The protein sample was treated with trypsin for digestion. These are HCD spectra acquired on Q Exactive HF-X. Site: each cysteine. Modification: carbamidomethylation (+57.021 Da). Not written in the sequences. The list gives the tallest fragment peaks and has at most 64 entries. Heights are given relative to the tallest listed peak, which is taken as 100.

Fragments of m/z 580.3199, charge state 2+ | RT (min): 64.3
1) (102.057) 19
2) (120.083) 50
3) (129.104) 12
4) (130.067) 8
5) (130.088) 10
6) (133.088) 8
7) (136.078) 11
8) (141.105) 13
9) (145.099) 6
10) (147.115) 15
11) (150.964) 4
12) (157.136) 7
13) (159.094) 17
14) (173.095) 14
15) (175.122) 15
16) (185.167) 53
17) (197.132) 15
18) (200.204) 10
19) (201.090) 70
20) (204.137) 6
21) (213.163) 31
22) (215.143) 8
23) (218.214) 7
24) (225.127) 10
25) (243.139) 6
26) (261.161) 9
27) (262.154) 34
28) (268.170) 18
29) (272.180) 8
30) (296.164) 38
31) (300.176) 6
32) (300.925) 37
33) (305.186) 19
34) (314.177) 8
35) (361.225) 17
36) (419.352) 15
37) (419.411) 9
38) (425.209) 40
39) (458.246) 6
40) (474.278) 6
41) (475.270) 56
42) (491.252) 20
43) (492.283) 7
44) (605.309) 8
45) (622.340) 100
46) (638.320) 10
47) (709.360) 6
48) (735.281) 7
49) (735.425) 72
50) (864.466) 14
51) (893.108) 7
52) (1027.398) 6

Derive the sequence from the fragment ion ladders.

Charge 2+ and m/z 580.3199 put the neutral mass of the precursor at 1158.625 Da.

For the y series, read from the C-terminus and start from water plus a proton (19.018):
y1 175.122: +156.104 = R
y2 262.154: +87.032 = S
y3 361.225: +99.071 = V
y4 475.270: +114.045 = N
y5 622.340: +147.070 = F
y6 735.425: +113.085 = L/I
y7 864.466: +129.041 = E
Gap between the last y ion and the whole peptide (MH+): 295.17 = a stretch of undetermined residues

The b series is read from the N-terminus and starts from a proton (1.007):
b(n) 225.127: +224.120 = a stretch of undetermined residues
b(n) 296.164: +71.037 = A
b(n) 425.209: +129.045 = E

So far the sequence reads [224.120 Da]AELFNVSR, with masses in place of the unread parts. L is written for L/I.

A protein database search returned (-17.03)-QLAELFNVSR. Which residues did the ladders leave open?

- (-17.03)-QL: calculated 224.116, observed 224.120
The whole peptide comes to 1158.603 Da, against 1158.625 measured.

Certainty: 99%
Annotation:
175.122	y1
262.154	y2
361.225	y3
475.270	y4
622.340	y5
735.425	y6
864.466	y7
225.127	b2
296.164	b3
425.209	b4
458.246	y4-17
605.309	y5-17
197.132	a2
268.170	a3
173.095	int(AE-28)
201.090	int(AE)
215.143	int(EL-28)
243.139	int(EL)
314.177	int(LAE)
474.278	int(LFNV)
102.057	imm(E)
120.083	imm(F)